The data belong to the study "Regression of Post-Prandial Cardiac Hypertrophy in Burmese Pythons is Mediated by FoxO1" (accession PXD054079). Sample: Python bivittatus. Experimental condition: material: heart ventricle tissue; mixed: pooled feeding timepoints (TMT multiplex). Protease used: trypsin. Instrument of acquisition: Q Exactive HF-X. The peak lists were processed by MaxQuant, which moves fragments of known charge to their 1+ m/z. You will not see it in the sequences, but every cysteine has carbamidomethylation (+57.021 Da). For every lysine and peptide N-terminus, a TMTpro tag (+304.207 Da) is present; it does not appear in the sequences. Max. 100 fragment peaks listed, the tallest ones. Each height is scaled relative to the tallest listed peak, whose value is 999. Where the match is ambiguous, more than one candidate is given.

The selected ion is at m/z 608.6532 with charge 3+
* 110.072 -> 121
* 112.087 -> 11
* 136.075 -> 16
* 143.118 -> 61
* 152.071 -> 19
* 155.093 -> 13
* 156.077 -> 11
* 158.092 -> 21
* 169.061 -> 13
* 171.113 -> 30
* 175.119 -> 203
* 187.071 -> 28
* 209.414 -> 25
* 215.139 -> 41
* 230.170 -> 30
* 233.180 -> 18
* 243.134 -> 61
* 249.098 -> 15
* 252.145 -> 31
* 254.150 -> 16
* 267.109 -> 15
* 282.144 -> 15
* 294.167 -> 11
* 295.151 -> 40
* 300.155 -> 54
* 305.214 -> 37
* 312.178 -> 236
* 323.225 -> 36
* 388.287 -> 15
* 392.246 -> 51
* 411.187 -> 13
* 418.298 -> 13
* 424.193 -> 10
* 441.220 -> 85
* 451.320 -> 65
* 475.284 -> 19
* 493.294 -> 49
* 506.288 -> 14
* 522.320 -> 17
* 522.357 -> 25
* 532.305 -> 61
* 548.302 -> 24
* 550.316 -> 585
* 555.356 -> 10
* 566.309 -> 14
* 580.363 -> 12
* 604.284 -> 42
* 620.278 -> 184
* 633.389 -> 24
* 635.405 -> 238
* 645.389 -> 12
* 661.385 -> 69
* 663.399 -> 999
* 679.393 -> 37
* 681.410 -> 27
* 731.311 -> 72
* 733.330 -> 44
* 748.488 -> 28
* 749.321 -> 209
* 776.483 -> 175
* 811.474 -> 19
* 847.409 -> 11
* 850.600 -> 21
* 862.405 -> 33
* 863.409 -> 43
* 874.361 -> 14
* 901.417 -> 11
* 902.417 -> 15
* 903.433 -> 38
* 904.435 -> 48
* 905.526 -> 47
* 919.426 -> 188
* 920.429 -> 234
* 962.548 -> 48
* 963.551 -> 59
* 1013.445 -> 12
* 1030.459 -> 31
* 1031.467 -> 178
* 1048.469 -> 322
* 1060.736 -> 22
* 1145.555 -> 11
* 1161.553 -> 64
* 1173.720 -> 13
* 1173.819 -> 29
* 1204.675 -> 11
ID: unknown
Observed mass: 1822.938 Da